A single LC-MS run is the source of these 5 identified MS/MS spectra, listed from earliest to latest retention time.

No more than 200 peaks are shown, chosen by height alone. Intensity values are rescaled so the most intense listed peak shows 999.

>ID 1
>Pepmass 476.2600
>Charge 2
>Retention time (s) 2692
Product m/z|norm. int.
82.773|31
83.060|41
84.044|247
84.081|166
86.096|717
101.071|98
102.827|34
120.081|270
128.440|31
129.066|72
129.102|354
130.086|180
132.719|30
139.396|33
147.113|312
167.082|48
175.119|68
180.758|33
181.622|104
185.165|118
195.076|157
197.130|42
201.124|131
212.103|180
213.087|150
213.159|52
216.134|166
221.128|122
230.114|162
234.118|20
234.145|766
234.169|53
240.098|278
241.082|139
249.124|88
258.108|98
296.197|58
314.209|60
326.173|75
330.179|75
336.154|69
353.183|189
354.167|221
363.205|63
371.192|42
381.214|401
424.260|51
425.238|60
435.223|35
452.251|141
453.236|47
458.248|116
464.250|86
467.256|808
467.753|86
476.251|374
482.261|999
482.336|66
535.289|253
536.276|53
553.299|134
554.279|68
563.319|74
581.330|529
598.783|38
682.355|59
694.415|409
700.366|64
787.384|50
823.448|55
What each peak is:
147.113	y1 +K
234.145	y2 +S
381.214	y3 +F
482.261	y4 +T
581.330	y5 +V
694.415	y6 +L
258.108	b2 +QE
371.192	b3 +L
129.102	y1-H2O
130.086	y1-NH3
216.134	y2-H2O
363.205	y3-H2O
464.250	y4-H2O
563.319	y5-H2O
240.098	b2-H2O
241.082	b2-NH3
353.183	b3-H2O
354.167	b3-NH3
452.251	b4-H2O
453.236	b4-NH3
553.299	b5-H2O
554.279	b5-NH3
700.366	b6-H2O
101.071	a1
230.114	a2
467.256	p-H2O++
185.165	int(LV-CO)
201.124	int(VT)
213.159	int(LV)
221.128	int(TF-CO)
249.124	int(TF)
296.197	int(LVT-H2O)
314.209	int(LVT)
336.154	int(TFS)
435.223	int(VTFS)
84.044	imm. E-H2O
84.081	imm. K-NH3
86.096	imm. L/I
120.081	imm. F
Likeliest peptide: QELVTFSK
Confidence in the match: 0.99
Modifications: none
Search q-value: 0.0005

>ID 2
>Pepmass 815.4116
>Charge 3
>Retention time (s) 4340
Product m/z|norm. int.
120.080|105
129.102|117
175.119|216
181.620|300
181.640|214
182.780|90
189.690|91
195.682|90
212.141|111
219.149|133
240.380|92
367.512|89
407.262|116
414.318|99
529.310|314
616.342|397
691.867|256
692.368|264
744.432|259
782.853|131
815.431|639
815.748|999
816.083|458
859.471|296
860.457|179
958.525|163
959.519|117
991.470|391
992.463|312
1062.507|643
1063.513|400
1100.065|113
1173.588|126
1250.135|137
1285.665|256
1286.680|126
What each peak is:
175.119	y1 +R
529.310	y5
616.342	y6 +S
744.432	y7 +K
859.471	y8 +D
958.525	y9 +V
1285.665	y12 +PTE
691.867	y13++ +P
991.470	b8
1062.507	b9 +A
219.149	a2
120.080	imm. F
692.368	y13++ 13C
959.519	y9 13C
1063.513	b9 13C
Likeliest peptide: VFDMNRLDAPPTEVDKSPGSIR
Confidence in the match: 0.90
Modifications: none
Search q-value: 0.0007

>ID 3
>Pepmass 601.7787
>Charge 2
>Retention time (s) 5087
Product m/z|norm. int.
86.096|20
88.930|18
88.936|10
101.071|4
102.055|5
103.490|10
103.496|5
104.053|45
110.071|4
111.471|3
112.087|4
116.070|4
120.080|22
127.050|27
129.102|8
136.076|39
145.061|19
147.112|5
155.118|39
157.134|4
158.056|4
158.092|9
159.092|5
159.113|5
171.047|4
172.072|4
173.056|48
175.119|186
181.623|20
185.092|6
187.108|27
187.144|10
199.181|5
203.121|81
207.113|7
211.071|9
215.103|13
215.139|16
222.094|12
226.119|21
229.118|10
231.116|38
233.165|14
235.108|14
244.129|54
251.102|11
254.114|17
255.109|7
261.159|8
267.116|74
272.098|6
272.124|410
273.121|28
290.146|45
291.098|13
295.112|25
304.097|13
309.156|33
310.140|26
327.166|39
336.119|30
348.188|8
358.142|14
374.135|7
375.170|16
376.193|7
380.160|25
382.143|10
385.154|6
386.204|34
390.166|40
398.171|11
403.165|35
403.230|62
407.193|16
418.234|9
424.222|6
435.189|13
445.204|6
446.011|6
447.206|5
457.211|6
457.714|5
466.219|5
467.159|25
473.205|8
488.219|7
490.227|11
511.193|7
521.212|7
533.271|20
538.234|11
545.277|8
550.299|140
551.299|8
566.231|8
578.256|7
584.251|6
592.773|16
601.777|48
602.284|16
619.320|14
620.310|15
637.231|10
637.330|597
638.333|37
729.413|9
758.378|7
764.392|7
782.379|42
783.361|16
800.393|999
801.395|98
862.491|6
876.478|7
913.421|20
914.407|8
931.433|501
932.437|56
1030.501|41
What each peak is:
175.119	y1 +R
290.146	y2 +D
403.230	y3 +L
550.299	y4 +F
637.330	y5 +S
800.393	y6 +Y
931.433	y7 +M
466.219	y7++
1030.501	y8 +V
173.056	b2 +GD
272.124	b3 +V
403.165	b4 +M
566.231	b5 +Y
913.421	b8 +SFL
158.092	y1-NH3
273.121	y2-NH3
386.204	y3-NH3
533.271	y4-NH3
619.320	y5-H2O
620.310	y5-NH3
782.379	y6-H2O
783.361	y6-NH3
914.407	y7-NH3
457.211	y7-H2O++
254.114	b3-H2O
385.154	b4-H2O
145.061	a2
244.129	a3
375.170	a4
538.234	a5
592.773	p-H2O++
601.777	p++
187.108	int(DV-CO)
203.121	int(VM-CO)
207.113	int(SF-CO)
215.103	int(DV)
229.118	int(LD)
231.116	int(VM)
233.165	int(FL-CO)
235.108	int(SF)
251.102	int(YS)
261.159	int(FL)
267.116	int(MY-CO)
295.112	int(MY)
380.160	int(YSF-H2O)
382.143	int(MYS)
398.171	int(YSF)
86.096	imm. L/I
104.053	imm. M
112.087	imm. R-NH3
120.080	imm. F
136.076	imm. Y
457.714	y7-H2O++ 13C
551.299	y4 13C
602.284	p++ 13C
638.333	y5 13C
801.395	y6 13C
932.437	y7 13C
Likeliest peptide: GDVMYSFLDR
Confidence in the match: 0.99
Modifications: none
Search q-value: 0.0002

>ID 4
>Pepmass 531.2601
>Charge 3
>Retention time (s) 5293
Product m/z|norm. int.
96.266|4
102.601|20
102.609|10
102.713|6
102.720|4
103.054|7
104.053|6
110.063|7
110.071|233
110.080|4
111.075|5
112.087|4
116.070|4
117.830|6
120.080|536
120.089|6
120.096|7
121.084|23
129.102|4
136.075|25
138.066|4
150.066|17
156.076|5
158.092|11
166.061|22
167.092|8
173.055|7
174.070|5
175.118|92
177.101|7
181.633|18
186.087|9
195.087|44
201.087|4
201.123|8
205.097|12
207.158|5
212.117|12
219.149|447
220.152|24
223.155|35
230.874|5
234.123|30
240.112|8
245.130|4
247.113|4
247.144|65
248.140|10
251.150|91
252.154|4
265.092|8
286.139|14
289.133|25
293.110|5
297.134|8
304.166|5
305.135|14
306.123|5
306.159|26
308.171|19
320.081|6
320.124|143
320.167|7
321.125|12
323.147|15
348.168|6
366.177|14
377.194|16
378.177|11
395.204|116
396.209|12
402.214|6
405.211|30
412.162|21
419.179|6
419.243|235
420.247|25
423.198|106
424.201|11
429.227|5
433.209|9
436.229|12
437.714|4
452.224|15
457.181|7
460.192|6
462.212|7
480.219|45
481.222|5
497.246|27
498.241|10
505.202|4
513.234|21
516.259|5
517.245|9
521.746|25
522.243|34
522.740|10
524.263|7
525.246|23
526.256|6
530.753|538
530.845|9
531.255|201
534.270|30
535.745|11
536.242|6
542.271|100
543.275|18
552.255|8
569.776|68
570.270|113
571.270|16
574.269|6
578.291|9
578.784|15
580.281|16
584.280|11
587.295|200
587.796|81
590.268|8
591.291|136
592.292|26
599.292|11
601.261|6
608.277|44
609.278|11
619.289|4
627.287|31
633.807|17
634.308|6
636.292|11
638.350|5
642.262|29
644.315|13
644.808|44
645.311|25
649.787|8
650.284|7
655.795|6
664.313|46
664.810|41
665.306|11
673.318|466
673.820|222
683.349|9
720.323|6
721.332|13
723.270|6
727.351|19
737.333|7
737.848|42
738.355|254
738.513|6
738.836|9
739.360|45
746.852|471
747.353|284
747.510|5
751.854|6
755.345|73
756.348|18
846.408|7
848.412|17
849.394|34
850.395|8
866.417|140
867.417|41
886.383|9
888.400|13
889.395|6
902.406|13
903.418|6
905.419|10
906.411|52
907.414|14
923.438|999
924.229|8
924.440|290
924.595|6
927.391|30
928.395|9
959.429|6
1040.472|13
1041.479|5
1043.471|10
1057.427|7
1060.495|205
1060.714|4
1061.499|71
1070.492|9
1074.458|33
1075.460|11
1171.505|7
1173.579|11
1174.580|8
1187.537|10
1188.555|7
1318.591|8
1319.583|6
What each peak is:
175.118	y1 +R
306.159	y2 +M
419.243	y3 +L
534.270	y4 +D
591.291	y5 +G
738.355	y6 +F
866.417	y7 +Q
923.438	y8 +G
1060.495	y9 +H
1173.579	y10 +L
587.295	y10++
644.808	y11++ +D
673.318	y12++ +G
746.852	y13++ +F
247.144	b2 +VF
304.166	b3 +G
158.092	y1-NH3
289.133	y2-NH3
402.214	y3-NH3
516.259	y4-H2O
517.245	y4-NH3
574.269	y5-NH3
721.332	y6-NH3
848.412	y7-H2O
849.394	y7-NH3
906.411	y8-NH3
1043.471	y9-NH3
521.746	y9-H2O++
522.243	y9-NH3++
578.291	y10-H2O++
578.784	y10-NH3++
636.292	y11-NH3++
664.313	y12-H2O++
737.848	y13-H2O++
219.149	a2
167.092	int(HG-CO)
173.055	int(GD)
177.101	int(FG-CO)
186.087	int(GQ)
195.087	int(HG)
205.097	int(FG)
223.155	int(LH-CO)
245.130	int(LM)
251.150	int(LH)
286.139	int(GDL)
308.171	int(LHG)
320.124	int(FGD)
323.147	int(HGQ)
366.177	int(DLH)
423.198	int(GDLH)
433.209	int(FGDL)
436.229	int(LHGQ)
104.053	imm. M
110.071	imm. H
112.087	imm. R-NH3
120.080	imm. F
111.075	imm. H 13C
121.084	imm. F 13C
220.152	a2 13C
252.154	int(LH) 13C
321.125	int(FGD) 13C
420.247	y3 13C
424.201	int(GDLH) 13C
587.796	y10++ 13C
592.292	y5 13C
645.311	y11++ 13C
664.810	y12-H2O++ 13C
665.306	y12-H2O++ 13C2
673.820	y12++ 13C
739.360	y6 13C
747.353	y13++ 13C
850.395	y7-NH3 13C
867.417	y7 13C
907.414	y8-NH3 13C
924.440	y8 13C
1061.499	y9 13C
1174.580	y10 13C
Likeliest peptide: VFGDLHGQFGDLMR
Confidence in the match: 0.99
Modifications: none
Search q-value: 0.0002

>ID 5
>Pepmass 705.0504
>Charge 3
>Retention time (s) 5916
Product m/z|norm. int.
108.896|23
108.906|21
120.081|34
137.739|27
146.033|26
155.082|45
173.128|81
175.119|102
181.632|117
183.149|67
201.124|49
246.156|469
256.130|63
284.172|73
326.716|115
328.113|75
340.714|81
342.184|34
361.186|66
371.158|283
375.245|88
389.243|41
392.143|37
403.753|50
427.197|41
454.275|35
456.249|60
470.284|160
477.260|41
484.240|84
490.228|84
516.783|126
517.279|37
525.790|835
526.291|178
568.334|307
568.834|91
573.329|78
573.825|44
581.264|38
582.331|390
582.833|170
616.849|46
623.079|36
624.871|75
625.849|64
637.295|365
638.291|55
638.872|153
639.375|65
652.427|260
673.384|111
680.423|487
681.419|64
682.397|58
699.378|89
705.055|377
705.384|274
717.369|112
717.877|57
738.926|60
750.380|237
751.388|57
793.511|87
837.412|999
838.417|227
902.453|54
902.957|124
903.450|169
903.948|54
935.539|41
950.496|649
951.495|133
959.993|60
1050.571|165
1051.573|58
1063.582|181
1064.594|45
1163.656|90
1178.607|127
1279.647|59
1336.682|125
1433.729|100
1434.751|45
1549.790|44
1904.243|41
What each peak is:
175.119	y1 +R
246.156	y2 +A
361.186	y3 +D
490.228	y4 +E
637.295	y5 +F
750.380	y6 +L
837.412	y7 +S
950.496	y8 +I
1063.582	y9 +I
1178.607	y10 +D
1279.647	y11 +T
1336.682	y12 +G
1433.729	y13 +P
717.369	y13++
342.184	b3 +RGQ
470.284	b4 +K
284.172	b5++ +P
680.423	b6 +L
340.714	b6++
389.243	b7++ +P
935.539	b9 +GT
1050.571	b10 +D
525.790	b10++
1163.656	b11 +I
582.331	b11++
638.872	b12++ +I
682.397	b13++ +S
738.926	b14++ +L
516.783	b10-H2O++
573.329	b11-H2O++
673.384	b13-H2O++
652.427	a6
699.378	p-NH3+++
705.055	p+++
155.082	int(PG)
173.128	int(IS-CO)
201.124	int(IS)
256.130	int(PGT)
371.158	int(PGTD)
392.143	int(FED)
484.240	int(PGTDI)
120.081	imm. F
526.291	b10++ 13C
573.825	b11-H2O++ 13C
582.833	b11++ 13C
639.375	b12++ 13C
705.384	p+++ 13C
717.877	y13++ 13C
751.388	y6 13C
838.417	y7 13C
951.495	y8 13C
1051.573	b10 13C
1064.594	y9 13C
Likeliest peptide: RGQKPLPGTDIISLFEDAR
Confidence in the match: 0.99
Modifications: none
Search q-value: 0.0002

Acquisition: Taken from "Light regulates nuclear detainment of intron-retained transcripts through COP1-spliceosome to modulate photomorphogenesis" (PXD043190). Sample origin: Arabidopsis thaliana. Sample conditions: genotype: DCS3 overexpression (HA tag); treatment: immunoprecipitation bait DCS3 (HA tag). Proteolysis: trypsin. Fragment spectra were generated by HCD and measured on Orbitrap Fusion.